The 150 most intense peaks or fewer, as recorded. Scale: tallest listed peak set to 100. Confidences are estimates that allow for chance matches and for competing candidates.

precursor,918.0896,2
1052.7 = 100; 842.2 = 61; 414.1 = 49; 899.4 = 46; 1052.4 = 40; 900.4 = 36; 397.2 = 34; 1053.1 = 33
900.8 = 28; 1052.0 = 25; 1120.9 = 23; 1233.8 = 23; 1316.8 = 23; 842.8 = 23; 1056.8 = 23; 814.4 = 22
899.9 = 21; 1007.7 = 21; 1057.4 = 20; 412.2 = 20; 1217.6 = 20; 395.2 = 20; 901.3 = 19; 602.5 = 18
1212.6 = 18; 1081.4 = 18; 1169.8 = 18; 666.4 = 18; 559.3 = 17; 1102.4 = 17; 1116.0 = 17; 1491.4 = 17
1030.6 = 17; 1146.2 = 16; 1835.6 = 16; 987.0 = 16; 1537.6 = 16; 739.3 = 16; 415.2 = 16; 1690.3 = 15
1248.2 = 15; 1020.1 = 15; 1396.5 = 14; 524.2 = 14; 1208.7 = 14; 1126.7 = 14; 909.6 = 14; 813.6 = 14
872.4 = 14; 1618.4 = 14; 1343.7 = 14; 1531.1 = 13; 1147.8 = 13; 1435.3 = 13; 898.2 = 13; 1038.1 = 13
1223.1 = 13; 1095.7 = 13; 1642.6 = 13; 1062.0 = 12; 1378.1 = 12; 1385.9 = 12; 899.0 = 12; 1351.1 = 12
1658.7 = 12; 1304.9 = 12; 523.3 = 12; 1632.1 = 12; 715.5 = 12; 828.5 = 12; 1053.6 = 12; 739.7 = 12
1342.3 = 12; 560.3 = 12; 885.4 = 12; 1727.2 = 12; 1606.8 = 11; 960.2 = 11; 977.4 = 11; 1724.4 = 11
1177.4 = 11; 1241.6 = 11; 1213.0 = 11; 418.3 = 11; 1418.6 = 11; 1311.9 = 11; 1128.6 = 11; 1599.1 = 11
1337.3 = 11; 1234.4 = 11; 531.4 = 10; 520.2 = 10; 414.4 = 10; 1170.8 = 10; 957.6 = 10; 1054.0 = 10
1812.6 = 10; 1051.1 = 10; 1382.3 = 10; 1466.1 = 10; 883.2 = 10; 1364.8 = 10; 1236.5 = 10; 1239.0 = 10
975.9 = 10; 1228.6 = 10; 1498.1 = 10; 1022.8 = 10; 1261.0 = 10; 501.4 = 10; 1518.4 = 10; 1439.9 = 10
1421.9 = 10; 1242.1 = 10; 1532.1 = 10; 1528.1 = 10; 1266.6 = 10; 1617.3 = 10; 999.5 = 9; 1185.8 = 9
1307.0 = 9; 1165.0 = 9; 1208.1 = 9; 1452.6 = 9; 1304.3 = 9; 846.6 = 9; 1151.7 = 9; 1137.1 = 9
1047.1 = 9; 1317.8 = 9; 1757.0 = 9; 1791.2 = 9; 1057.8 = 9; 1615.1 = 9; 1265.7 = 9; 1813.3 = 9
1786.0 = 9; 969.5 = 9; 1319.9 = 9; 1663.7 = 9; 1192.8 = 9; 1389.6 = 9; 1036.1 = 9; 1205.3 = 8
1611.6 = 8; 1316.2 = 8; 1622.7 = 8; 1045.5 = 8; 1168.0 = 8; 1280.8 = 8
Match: [iTRAQ8plex]-LIALLEVLSQK[iTRAQ8plex]
Probability: 0.90
Modified residues: an iTRAQ 8-plex tag on the N-terminus and an iTRAQ 8-plex tag on K11
Error: -5.8 ppm
Backbone bonds with an ion: 7 of 10
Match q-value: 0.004
Precursor neutral mass: 1834.165 Da
Identified fragments:
b1 418.3
b2 531.4
b3 602.5
b4 715.5
b6 957.6
y6 1007.7
b7 1056.8
y7 1120.9
y8 1233.8
y9 1304.9

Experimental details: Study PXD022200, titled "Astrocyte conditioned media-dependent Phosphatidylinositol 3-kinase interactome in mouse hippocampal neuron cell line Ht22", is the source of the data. The sample was sourced from Mus musculus. The sample: strain: Ht22; material: cells; extract: PI3K p85 immunoprecipitate; mixed channels: astrocyte conditioned media x3, cell-free media x3, blocking-peptide negative control. The proteins underwent trypsin digestion. Which instrument and fragmentation? Orbitrap Fusion and CID. MS2 resolution: low (0.5 m/z tolerance).